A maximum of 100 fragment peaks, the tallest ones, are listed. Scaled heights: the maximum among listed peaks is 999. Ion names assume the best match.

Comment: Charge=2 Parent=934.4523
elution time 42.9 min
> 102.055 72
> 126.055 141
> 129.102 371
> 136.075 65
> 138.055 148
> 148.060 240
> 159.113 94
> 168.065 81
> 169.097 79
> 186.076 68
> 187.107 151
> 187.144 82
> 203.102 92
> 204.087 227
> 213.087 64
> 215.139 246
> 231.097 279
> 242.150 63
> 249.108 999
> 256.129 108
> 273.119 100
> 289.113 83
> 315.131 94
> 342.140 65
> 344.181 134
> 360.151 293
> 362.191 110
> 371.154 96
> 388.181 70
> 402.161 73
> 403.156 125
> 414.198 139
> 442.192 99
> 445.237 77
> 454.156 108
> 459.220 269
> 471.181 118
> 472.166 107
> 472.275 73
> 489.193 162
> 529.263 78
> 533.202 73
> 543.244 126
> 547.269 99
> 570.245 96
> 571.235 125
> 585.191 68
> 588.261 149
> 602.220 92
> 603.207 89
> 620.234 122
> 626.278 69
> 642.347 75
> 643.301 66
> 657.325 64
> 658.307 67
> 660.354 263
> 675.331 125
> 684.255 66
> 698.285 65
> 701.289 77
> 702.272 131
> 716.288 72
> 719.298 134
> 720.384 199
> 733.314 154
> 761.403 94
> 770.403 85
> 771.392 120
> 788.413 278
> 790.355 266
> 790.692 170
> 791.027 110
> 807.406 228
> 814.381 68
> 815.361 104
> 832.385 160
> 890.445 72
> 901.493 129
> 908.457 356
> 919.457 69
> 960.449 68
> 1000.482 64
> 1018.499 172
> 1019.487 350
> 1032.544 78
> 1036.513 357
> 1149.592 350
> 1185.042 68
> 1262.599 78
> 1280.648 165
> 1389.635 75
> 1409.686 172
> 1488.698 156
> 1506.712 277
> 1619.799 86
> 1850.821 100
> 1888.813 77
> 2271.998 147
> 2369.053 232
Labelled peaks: imm E (102.06), y1 (148.06), a2 (159.11), b2-H2O (169.10), b2 (187.11), int IT-CO (187.14), int IT (215.14), y2-H2O (231.10), int IQ (242.15), y2 (249.11), b3-H2O (256.13), int SNA (273.12), int SSN (289.11), int NAE (315.13), y3-H2O (344.18), int SSNA (360.15), y3 (362.19), b4-NH3 (371.15), b4 (388.18), int SNAE (402.16), b5-NH3 (442.19), int QTSK (445.24), b5 (459.22), int KTEI (472.28), b6-H2O (570.25), b6-NH3 (571.24), b6 (588.26), b7-H2O (701.29), b7-NH3 (702.27), b7 (719.30), y6 (720.38), y7 (807.41), b8-H2O (814.38), b8-NH3 (815.36), b8 (832.39), y8-H2O (890.45), y8 (908.46), b9 (960.45), y9-H2O (1018.50), y9-NH3 (1019.49), y9 (1036.51), y10 (1149.59), y11 (1280.65), y12 (1409.69), b14-H2O (1488.70), b14 (1506.71), b15 (1619.80)
Best hit: VSSNAEMIQTSKTEITE
Est. probability: 99%
Alternatives: none found
Modified residues: none
Elemental formula: C76H130N20O32S
Cleavages seen: 12 of 16
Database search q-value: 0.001
From protein: Keratin, type I cytoskeletal 13 (Krt13, P08730)
Residues: 299-315
Order not shown by the fragments: V1-S2, S3-N4, K12-E14

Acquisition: This one is from Mus musculus. No protease step here; the peptides were measured undigested. The instrument was Q Exactive.